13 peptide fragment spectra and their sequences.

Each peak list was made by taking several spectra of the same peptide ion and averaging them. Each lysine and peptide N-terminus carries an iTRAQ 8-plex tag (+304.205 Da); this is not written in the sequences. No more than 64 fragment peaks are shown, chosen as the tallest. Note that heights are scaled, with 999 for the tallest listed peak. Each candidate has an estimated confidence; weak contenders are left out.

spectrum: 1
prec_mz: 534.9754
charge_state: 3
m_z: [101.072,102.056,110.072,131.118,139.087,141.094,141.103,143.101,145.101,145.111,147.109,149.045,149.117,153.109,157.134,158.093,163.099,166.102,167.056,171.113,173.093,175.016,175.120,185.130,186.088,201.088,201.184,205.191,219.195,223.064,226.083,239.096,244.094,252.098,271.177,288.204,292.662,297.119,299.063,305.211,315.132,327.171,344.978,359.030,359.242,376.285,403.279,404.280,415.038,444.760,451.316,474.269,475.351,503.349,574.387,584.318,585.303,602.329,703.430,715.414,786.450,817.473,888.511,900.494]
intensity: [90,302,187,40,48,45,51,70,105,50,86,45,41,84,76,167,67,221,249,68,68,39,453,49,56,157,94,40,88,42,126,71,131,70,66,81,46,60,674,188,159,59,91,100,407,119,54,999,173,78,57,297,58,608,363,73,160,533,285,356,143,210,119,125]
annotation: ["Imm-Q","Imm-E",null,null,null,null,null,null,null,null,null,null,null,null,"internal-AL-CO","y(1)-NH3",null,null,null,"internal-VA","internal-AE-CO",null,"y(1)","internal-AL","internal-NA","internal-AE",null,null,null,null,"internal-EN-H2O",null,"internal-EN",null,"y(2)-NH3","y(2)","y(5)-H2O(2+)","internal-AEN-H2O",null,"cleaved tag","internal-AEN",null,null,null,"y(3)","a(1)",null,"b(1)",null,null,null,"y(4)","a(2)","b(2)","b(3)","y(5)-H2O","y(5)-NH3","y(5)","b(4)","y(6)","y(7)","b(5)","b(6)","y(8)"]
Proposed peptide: VVAENALQDALR
Confidence: confident
Formula: C62[13C]7H119N20[15N]O22
Source protein: D-alanine--D-alanine ligase B (ddlB, P07862)
Residues: 157-168

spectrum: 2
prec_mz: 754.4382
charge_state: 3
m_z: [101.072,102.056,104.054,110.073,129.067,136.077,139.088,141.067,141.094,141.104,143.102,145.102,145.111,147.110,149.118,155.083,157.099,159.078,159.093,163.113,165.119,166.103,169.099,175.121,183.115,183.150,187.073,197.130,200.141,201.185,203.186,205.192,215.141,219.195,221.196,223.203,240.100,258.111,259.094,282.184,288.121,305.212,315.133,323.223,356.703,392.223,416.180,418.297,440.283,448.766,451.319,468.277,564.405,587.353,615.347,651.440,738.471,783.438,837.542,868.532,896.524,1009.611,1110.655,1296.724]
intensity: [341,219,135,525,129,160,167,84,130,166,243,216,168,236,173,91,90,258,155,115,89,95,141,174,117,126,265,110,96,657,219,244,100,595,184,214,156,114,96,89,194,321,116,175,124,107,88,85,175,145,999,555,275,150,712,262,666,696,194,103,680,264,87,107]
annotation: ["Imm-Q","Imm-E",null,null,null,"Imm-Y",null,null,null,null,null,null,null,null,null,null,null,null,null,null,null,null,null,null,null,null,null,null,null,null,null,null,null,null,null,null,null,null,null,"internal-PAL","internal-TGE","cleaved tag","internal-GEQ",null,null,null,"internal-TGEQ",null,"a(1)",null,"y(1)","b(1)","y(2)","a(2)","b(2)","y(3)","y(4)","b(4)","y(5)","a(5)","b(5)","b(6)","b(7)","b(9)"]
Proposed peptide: YFPALLTGEQVSSLK
Confidence: confident
Formula: C91[13C]14H169N23[15N]2O29
Source protein: Cytidine deaminase (cdd, P0ABF6)
Residues: 28-42

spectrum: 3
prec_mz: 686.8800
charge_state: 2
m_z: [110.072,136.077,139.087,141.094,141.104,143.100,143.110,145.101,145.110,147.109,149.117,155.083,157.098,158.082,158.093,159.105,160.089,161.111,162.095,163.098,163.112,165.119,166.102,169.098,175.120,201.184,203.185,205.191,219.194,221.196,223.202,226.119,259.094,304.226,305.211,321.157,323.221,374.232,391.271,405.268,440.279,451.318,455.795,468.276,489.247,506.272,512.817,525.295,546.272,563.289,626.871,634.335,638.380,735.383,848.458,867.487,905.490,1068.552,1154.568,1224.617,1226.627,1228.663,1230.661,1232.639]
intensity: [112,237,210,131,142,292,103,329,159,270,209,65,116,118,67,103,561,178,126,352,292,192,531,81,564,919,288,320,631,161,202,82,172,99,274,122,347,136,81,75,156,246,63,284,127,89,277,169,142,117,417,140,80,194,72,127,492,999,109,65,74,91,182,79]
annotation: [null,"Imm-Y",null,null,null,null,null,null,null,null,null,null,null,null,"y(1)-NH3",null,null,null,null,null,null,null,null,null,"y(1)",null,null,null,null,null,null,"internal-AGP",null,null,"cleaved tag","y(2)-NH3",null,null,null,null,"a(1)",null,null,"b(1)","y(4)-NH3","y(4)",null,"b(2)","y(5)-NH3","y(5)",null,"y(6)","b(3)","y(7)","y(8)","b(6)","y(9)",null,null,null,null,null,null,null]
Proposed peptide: YGITAGPAYR
Confidence: confident
Formula: C56[13C]7H97N16[15N]O17
Source protein: Outer membrane protein X (ompX, P0A917)
Residues: 86-95

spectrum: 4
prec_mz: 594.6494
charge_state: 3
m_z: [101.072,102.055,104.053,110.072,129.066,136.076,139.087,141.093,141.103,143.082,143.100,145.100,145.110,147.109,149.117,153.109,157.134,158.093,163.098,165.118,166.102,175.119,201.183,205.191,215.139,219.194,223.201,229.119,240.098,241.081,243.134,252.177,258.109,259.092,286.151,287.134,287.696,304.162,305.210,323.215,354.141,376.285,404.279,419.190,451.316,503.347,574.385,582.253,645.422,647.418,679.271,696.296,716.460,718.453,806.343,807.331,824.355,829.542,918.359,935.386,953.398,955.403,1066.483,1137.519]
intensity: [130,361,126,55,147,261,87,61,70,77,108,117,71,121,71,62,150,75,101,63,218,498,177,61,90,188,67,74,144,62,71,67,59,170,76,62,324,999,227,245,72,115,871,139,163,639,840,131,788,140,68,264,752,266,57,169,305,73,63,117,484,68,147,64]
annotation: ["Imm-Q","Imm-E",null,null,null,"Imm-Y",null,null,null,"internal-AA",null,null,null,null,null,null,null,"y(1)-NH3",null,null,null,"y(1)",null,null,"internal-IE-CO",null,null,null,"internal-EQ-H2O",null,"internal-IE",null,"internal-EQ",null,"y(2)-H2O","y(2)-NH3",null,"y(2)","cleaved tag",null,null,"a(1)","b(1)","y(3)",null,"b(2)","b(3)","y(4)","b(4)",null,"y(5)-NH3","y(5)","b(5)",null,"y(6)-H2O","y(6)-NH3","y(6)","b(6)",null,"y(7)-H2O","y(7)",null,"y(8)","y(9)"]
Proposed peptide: VVAAAIEQNYDER
Confidence: confident
Formula: C70[13C]7H124N21[15N]O26
Source protein: Proline--tRNA ligase (proS, P16659)
Residues: 451-463

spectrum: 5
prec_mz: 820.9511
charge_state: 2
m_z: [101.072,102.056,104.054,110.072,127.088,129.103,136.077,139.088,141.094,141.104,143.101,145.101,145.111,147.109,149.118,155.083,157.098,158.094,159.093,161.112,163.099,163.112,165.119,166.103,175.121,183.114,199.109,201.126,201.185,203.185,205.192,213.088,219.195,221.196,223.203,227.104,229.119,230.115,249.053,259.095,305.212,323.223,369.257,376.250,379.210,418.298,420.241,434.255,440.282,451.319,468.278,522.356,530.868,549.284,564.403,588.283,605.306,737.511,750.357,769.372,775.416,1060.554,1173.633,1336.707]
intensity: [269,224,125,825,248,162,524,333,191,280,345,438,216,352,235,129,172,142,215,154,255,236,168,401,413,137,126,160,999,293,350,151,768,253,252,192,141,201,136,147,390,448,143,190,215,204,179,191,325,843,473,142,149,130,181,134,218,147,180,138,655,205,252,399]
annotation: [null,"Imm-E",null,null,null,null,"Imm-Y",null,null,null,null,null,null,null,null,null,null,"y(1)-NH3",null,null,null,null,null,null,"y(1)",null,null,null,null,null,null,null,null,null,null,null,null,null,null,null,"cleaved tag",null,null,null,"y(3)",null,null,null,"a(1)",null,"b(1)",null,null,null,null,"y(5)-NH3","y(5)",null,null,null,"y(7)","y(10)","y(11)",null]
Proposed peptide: YLGIDGIPEFGR
Confidence: confident
Formula: C69[13C]7H117N18[15N]O21
Source protein: Aspartate aminotransferase (aspC, P00509)
Residues: 65-76

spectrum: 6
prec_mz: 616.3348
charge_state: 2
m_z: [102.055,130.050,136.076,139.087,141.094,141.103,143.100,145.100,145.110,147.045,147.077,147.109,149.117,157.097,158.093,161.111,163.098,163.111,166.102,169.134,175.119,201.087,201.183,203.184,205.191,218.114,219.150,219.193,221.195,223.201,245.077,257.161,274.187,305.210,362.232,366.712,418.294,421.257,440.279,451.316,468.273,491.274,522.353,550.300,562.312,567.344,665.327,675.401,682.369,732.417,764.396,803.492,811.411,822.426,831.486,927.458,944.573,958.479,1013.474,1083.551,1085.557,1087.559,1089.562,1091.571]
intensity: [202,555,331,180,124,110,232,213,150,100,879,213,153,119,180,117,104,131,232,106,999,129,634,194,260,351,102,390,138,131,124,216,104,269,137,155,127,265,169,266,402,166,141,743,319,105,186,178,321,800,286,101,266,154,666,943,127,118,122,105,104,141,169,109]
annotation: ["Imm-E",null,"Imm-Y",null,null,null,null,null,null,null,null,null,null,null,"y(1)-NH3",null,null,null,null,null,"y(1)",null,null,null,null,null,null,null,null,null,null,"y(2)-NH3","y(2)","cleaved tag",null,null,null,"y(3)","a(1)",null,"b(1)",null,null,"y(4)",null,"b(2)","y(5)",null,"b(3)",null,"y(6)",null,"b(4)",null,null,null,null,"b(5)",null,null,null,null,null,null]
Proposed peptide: YVDEFVR
Confidence: confident
Formula: C50[13C]7H86N13[15N]O16
Source protein: AMP nucleosidase (amn, P0AE12)
Residues: 209-215

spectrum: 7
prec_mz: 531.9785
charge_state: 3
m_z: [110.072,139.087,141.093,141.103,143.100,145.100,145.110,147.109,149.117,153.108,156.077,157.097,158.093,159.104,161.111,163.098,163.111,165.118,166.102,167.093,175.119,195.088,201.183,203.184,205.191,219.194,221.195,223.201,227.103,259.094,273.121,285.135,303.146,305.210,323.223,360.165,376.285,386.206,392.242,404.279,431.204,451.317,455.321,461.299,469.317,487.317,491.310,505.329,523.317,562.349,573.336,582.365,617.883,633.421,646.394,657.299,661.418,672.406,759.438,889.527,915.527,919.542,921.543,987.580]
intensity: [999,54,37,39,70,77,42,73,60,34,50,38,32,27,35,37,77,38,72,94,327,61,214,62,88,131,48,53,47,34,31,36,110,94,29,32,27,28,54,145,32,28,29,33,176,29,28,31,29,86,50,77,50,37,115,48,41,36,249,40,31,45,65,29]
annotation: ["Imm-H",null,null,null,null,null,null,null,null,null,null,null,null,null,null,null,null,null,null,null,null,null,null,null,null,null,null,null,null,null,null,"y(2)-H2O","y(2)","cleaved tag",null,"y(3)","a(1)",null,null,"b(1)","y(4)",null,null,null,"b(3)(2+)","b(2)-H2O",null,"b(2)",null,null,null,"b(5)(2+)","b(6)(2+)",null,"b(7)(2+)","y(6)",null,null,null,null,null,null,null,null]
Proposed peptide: VTKPEAGHF
Confidence: confident
Formula: C59[13C]14H116N18[15N]2O19
Source protein: Large ribosomal subunit protein uL3 (rplC, P60438)
Residues: 60-68

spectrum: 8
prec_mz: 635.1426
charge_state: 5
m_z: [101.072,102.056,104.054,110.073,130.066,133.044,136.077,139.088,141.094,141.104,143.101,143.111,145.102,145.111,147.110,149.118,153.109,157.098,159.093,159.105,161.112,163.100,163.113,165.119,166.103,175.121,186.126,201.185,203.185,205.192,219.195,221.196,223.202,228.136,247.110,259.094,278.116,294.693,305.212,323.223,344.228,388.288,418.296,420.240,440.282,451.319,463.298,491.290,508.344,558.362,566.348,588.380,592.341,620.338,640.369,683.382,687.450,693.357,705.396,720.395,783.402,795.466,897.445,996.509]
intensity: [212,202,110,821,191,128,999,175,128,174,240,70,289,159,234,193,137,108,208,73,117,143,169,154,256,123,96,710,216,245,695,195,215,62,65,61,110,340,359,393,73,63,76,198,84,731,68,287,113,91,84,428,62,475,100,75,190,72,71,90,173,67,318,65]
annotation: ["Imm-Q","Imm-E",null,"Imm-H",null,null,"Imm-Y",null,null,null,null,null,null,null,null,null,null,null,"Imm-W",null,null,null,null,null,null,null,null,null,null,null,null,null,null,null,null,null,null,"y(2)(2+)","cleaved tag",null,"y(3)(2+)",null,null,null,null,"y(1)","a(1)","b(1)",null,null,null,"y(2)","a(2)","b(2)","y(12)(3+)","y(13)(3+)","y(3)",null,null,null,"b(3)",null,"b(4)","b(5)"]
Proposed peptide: WEYNVQEGKEDDVGNIVHK
Confidence: confident
Formula: C120[13C]21H219N36[15N]3O43
Source protein: tRNA hydroxylation protein P (trhP, P76403)
Residues: 199-217

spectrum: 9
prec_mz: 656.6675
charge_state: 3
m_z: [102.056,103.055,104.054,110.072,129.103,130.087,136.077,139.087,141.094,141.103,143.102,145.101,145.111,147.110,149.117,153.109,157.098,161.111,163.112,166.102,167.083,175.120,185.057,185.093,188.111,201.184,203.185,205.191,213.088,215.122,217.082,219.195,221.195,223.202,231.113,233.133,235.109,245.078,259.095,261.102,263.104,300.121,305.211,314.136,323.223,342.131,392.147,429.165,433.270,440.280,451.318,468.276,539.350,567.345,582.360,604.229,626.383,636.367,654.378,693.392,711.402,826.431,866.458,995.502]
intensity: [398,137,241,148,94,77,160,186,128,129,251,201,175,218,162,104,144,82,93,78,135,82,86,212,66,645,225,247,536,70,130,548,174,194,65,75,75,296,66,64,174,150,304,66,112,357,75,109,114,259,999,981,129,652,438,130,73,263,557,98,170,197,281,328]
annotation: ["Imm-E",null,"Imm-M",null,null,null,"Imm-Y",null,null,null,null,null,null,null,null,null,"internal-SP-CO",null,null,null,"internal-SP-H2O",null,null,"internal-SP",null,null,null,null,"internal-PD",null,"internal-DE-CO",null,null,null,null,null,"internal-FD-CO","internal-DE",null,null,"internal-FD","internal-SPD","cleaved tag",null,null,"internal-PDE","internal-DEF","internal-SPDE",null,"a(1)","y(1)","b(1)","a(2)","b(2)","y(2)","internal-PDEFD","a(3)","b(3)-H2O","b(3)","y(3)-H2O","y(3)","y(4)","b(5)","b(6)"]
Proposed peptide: YVSPDEFDEMK
Confidence: confident
Formula: C74[13C]14H134N18[15N]2O28S
Source protein: Lipoyl synthase (lipA, P60716)
Residues: 278-288

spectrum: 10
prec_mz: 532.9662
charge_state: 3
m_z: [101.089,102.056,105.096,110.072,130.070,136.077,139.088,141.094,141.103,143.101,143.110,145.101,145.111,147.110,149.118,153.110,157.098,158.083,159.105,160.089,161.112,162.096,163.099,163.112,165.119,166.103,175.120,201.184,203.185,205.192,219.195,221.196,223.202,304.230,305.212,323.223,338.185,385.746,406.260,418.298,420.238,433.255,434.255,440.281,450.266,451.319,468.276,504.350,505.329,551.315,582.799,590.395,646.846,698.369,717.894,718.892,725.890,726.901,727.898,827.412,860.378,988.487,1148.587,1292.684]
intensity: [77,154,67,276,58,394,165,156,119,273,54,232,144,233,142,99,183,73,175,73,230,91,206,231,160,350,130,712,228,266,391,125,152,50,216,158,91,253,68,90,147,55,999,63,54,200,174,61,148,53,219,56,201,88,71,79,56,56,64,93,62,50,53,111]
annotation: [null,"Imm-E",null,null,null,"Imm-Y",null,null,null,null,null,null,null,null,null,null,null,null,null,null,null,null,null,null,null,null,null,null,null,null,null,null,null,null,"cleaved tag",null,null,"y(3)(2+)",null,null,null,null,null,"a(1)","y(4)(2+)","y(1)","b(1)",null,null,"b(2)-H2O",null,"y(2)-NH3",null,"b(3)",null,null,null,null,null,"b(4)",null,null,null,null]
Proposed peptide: YTEEYRK
Confidence: probable
Formula: C58[13C]14H113N17[15N]2O21
Source protein: NADPH:quinone oxidoreductase MdaB (mdaB, P0AEY5)
Residues: 180-186

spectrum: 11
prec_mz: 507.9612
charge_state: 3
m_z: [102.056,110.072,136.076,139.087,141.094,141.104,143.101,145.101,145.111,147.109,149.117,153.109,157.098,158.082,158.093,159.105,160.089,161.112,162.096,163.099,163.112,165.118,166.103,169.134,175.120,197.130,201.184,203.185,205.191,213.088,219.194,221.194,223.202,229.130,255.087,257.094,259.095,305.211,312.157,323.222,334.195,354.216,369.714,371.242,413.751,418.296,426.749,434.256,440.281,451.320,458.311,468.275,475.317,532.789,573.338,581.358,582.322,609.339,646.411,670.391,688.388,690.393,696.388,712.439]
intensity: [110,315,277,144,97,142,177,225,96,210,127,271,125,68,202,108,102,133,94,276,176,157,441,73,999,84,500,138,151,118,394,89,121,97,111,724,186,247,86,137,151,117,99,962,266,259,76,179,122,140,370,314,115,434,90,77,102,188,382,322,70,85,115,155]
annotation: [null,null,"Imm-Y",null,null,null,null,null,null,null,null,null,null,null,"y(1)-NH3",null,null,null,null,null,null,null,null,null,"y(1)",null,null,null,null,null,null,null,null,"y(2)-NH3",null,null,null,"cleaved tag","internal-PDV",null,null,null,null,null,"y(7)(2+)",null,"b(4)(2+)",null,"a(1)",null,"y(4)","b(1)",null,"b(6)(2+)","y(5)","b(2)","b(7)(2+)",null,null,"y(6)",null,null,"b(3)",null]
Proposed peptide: YLDRPDVLAR
Confidence: confident
Formula: C61[13C]7H112N19[15N]O19
Source protein: Aminopeptidase N (pepN, P04825)
Residues: 131-140

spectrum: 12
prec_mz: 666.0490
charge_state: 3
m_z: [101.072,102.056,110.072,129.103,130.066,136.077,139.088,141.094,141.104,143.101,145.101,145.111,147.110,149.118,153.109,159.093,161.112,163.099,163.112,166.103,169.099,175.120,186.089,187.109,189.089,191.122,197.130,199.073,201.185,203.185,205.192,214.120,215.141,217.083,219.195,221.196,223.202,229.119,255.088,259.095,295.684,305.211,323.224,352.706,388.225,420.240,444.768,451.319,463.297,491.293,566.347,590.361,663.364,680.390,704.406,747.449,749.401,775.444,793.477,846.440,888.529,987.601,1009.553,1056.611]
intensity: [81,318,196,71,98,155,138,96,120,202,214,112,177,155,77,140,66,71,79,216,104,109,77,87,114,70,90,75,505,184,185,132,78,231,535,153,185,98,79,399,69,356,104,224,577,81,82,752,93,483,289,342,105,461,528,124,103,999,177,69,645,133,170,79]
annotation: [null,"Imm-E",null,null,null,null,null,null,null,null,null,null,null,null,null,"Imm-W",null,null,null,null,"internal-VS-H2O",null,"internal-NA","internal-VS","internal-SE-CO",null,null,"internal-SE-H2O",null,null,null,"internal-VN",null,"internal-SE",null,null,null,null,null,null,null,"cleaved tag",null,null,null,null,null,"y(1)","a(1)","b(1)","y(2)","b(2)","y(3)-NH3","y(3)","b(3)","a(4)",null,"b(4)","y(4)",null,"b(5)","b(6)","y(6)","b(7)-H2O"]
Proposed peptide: WVNALVSELNDK
Confidence: confident
Formula: C76[13C]14H146N22[15N]2O26
Source protein: DNA gyrase subunit B (gyrB, P0AES6)
Residues: 629-640

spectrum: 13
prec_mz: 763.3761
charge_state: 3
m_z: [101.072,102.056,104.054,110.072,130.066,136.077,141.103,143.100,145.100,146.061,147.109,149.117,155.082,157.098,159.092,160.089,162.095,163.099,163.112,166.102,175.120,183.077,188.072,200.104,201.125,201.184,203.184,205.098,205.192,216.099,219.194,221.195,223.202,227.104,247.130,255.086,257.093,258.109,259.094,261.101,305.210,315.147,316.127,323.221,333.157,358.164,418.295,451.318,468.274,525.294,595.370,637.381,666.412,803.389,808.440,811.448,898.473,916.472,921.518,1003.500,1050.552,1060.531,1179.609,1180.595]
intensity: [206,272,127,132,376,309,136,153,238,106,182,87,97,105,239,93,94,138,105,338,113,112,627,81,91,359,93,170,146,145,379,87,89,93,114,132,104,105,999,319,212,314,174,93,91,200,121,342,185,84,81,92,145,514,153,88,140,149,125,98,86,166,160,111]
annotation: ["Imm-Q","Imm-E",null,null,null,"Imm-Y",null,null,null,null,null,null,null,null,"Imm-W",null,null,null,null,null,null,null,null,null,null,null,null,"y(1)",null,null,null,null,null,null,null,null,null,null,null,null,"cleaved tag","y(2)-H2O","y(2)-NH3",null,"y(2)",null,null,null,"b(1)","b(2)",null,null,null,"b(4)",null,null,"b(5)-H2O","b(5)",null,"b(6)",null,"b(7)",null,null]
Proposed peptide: YGYDISGPATNAQEAIQW
Confidence: probable
Formula: C96[13C]7H150N25[15N]O33
Source protein: Formate acetyltransferase 1 (pflB, P09373)
Residues: 241-258

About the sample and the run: Organism: Escherichia coli. Note that fragmentation was by HCD.